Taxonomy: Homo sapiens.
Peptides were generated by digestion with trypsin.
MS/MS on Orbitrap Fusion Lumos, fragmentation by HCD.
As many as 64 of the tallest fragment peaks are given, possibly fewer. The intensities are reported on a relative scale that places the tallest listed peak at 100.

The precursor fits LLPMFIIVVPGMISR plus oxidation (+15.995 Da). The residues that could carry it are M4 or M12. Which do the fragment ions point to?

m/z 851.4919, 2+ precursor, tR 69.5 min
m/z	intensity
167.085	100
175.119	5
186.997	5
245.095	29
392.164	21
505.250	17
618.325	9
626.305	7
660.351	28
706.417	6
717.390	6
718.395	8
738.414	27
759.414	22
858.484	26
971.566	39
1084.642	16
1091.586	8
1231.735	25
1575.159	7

When tested against y6 at 660.351, y8 at 858.484 and y9 at 971.566, the placement at M4 holds and the placement at M12 does not. The site of modification is M4; the peptide is LLPM[Oxidation]FIIVVPGMISR.

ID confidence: 99%
Peak identities: 175.119 [y1], 660.351 [y6], 759.414 [y7], 858.484 [y8], 971.566 [y9], 1084.642 [y10], 1231.735 [y11], 738.414 [y13 2+], 618.325 [b5], 245.095 [int PM[Oxidation]], 392.164 [int PM[Oxidation]F]